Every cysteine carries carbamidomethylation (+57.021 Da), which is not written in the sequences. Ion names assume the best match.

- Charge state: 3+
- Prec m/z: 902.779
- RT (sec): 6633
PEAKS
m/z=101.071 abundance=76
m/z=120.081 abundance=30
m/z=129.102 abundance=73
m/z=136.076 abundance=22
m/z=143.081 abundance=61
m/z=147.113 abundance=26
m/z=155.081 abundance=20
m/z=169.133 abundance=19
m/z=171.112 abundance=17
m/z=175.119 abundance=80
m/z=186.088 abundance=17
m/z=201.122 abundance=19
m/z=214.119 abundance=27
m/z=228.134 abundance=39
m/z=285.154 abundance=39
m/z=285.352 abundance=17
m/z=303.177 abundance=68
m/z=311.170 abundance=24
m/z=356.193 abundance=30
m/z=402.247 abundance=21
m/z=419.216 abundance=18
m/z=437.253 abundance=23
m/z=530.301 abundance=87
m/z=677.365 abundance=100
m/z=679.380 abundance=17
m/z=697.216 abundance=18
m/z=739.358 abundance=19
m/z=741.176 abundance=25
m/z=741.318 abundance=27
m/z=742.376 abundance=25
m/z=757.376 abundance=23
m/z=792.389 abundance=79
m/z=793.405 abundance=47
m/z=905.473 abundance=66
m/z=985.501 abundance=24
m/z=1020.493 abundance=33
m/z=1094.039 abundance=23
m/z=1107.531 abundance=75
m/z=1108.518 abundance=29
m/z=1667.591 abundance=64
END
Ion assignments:
175.119: y1
303.177: y2
402.247: y3
530.301: y5
677.365: y6
792.389: y7
905.473: y8
1020.493: y9
1107.531: y10
171.112: b2
757.376: b10
739.358: b10-H2O
143.081: internal AA
228.134: internal VQ
285.154: internal VQG
101.071: imm. Q
120.081: imm. F
Shortlist:
1) IGVGGGAASSVQVQGDNTSDLDFGAVQR picked at isotope +1	90%
Modifications: none
Elemental formula: C112H181N35O43
Monoisotopic mass: 2704.3052 Da
Share of listed intensity explained: 59%
Bond coverage: 11 of 27
Protein: Phosphoribosylformylglycinamidine synthase (PFAS, O15067)
Protein's organism: Homo sapiens

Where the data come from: The sample derives from Homo sapiens. Experimental condition: strain: primary erythroid progenitor (CFU-E) cells; material: whole cell lysate; clinical group: healthy donor; treatment: unstimulated, growth factor deprived; method: label-free LC-MS/MS, Q Exactive. Enzyme: trypsin. Note that fragmentation was by HCD.